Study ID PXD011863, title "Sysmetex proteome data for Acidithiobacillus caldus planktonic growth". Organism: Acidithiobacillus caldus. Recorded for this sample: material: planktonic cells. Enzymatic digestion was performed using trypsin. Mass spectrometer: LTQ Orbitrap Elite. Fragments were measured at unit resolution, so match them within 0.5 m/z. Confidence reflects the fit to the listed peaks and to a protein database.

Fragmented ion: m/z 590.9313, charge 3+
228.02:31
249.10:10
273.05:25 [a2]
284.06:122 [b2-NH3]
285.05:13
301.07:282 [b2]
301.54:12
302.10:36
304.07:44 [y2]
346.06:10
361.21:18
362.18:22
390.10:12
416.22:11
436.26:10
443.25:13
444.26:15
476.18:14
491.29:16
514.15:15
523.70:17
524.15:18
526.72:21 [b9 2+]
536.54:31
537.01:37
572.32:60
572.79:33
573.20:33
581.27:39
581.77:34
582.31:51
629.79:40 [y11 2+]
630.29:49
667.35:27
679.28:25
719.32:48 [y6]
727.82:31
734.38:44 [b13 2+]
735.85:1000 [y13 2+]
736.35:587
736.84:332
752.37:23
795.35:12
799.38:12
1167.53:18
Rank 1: YHPDRNPGDSQAEER (confidence 0.90)
Monoisotopic mass: 1769.7717 Da
Share of listed intensity explained: 49%
Protein: Chaperone protein DnaJ (BAE30_05965, A0A1E7YX84)